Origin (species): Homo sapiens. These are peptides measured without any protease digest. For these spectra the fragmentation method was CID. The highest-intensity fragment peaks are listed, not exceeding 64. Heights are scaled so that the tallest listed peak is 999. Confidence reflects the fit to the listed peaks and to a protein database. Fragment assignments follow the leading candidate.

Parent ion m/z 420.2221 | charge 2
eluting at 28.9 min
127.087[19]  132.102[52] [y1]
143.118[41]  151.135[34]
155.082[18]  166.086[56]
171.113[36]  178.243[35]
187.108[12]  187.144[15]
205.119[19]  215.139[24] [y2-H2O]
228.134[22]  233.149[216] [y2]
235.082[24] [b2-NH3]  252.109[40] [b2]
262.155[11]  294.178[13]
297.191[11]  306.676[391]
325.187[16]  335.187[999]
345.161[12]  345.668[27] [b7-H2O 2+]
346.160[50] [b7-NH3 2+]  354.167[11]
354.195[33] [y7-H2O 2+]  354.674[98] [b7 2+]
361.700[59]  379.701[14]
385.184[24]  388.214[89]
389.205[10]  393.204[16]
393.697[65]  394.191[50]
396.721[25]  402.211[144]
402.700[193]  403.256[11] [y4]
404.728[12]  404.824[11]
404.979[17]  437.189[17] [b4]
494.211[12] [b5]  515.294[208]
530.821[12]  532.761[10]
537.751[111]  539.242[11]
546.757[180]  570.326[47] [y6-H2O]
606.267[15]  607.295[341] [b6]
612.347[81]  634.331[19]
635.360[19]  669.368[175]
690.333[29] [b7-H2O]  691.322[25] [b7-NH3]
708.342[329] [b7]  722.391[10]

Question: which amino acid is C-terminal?
Leucine or isoleucine (L/I).

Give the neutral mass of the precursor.
M = (m/z − 1.00728) × 2 = 838.430 Da.

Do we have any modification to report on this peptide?
None to report.

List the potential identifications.
#1 NHANGLTL, probability 99%
Further peaks fit a co-eluting peptide: GLGPPGRSV/2 at m/z 420.24, with b2 171.113, y2 205.119, b3 228.134, b4 325.187, y5 515.294, y6 612.347, b7 635.360, y7 669.368, b8 722.391